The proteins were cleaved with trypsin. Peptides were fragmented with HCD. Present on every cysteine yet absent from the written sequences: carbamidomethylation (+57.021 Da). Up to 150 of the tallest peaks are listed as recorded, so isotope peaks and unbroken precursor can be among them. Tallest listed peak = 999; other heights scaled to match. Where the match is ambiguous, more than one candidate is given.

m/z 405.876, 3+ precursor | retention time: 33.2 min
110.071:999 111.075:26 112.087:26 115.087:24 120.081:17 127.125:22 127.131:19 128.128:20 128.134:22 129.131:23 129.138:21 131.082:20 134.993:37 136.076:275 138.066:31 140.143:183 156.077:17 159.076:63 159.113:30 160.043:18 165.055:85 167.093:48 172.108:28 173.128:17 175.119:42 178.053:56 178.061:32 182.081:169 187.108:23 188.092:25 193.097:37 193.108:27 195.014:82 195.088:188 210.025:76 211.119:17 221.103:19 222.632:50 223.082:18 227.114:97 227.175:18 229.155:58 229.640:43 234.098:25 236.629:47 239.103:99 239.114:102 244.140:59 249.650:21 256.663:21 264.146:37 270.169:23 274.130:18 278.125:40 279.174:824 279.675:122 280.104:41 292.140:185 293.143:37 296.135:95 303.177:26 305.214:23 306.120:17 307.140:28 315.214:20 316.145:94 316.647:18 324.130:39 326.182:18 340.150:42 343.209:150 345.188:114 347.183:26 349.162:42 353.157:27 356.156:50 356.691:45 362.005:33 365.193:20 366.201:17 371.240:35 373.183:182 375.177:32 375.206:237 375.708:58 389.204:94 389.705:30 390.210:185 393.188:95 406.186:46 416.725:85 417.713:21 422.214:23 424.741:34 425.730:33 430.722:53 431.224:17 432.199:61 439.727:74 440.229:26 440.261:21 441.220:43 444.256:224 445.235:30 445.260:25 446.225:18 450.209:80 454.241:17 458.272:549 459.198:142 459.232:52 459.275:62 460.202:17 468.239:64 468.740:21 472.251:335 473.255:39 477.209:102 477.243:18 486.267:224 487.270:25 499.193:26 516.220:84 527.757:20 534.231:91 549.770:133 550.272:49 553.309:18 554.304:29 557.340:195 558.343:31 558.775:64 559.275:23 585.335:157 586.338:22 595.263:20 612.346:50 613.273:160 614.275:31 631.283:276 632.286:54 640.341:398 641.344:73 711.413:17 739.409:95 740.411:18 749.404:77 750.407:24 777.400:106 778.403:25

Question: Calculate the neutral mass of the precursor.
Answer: Using (m/z − 1.00728) × 3, the mass is 1214.606 Da.

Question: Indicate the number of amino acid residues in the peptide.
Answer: Number of residues: 11.

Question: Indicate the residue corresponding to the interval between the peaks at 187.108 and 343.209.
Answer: A difference of 156.101 is observed; it matches arginine (R), residue mass 156.101.

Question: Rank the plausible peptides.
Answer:
1) VSRELPGHTGY (confidence 99%)

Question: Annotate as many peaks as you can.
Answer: imm. H = 110.07, imm. H isotope = 111.08, imm. R-NH3 = 112.09, imm. Y = 136.08, a2 = 159.11, b3++ = 172.11, y1 = 182.08, b2 = 187.11, b4++ = 236.63, y2 = 239.10, internal GHT-H2O = 278.13, internal PGH = 292.14, internal PGH isotope = 293.14, internal GHT = 296.14, y6-H2O++ = 307.14, a3 = 315.21, y6++ = 316.15, y6++ isotope = 316.65, b3-NH3 = 326.18, y3 = 340.15, b3 = 343.21, internal GHTG = 353.16, internal SRE = 373.18, internal PGHT = 393.19, a4 = 444.26, a4 isotope = 445.26, internal PGHTG = 450.21, b4-H2O = 454.24, y4-H2O = 459.20, y4-H2O isotope = 460.20, b4 = 472.25, b4 isotope = 473.26, y4 = 477.21, internal SREL = 486.27, internal SREL isotope = 487.27, y5-H2O = 516.22, y5 = 534.23, y10-H2O++ = 549.77, y10-H2O++ isotope = 550.27, a5 = 557.34, a5 isotope = 558.34, y10++ = 558.78, y10++ isotope = 559.28, b5 = 585.34, b5 isotope = 586.34, y6-H2O = 613.27, y6-H2O isotope = 614.28, y6 = 631.28, y6 isotope = 632.29, a7 = 711.41, b7 = 739.41, b7 isotope = 740.41

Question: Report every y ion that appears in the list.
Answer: y1, y2, y3, y4, y5, y6 and y10.

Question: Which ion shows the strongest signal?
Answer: m/z 110.071, ion imm. H, the immonium ion of histidine.

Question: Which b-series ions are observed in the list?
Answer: b2, b3, b4, b5 and b7.

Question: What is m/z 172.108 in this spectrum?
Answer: m/z 172.108 is b3++: the first 3 residues (VSR), charge 2+.